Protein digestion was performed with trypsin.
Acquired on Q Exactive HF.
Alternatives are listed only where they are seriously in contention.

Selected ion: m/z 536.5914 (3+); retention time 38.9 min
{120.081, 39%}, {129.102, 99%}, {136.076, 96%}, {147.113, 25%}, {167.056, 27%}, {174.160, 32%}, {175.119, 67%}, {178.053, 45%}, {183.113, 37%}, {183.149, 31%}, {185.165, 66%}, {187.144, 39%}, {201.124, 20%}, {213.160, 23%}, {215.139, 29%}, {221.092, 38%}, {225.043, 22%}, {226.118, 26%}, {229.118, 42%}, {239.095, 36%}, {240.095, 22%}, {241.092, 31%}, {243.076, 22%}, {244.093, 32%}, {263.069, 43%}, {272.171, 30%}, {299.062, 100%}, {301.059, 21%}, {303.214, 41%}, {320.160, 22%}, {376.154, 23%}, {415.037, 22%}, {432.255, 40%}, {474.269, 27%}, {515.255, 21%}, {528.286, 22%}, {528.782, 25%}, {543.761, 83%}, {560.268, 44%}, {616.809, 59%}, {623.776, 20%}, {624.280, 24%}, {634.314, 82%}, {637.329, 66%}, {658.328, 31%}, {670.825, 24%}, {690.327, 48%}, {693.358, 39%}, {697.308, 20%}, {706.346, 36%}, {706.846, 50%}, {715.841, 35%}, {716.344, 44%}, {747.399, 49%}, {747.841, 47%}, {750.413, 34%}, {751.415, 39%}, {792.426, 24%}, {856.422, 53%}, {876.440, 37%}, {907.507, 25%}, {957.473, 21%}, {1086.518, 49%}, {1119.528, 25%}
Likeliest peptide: LDM[+15.9949]LNEELSDKER 0.99
Formula: C65H110N18O27S; Monoisotopic mass: 1606.7509 Da; Precursor mass error: +0.9 ppm; Share of listed intensity explained: 29%; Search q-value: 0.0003
Matched peaks:
y1 175.119
y3 432.255
y5 634.314
y6 747.399
y7 876.440
y9 1119.528
y9++ 560.268
y10++ 616.809
y11++ 690.327
y12++ 747.841
b2 229.118
b3 376.154
y11-CH4SO++ 658.328
y12-CH4SO++ 715.841
a2 201.124
parent-CH4SO+++ 515.255
y12-CH4SO++ 13C 716.344
Likely also present: YGVIYAGAQK (2+), giving y1 147.113, b2 221.092, b3 320.160, y5 474.269, y6 637.329, y7 750.413